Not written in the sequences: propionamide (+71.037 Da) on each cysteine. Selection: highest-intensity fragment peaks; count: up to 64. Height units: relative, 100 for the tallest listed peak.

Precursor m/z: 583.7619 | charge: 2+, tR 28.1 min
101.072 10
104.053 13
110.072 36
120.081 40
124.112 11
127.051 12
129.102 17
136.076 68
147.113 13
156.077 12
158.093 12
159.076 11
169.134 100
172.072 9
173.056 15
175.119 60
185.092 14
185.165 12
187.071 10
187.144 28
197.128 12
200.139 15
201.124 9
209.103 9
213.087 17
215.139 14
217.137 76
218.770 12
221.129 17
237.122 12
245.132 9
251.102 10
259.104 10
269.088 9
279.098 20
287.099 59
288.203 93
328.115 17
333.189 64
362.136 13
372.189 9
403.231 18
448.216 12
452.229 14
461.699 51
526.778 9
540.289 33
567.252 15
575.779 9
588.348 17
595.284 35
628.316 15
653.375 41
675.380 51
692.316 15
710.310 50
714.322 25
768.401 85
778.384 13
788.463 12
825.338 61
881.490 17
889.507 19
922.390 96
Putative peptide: IMPDDFDGTR
Match probability: 0.99
Lower-ranked matches: none close
Modifications: none
Formula: C49H75N13O18S
Error: +1.6 ppm
Share of listed intensity explained: 35%
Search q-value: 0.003
Peptide ends: one end was not made by the enzyme
Fragment ions: 104.053 imm. M, 120.081 imm. F, 158.093 y1-NH3, 175.119 y1, 217.137 a2, 245.132 b2, 328.115 int(PDD), 333.189 y3, 448.216 y4, 461.699 y8 2+, 595.284 y5, 710.310 y6, 825.338 y7, 922.390 y8

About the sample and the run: Protease: trypsin. Note that the instrument was Q Exactive.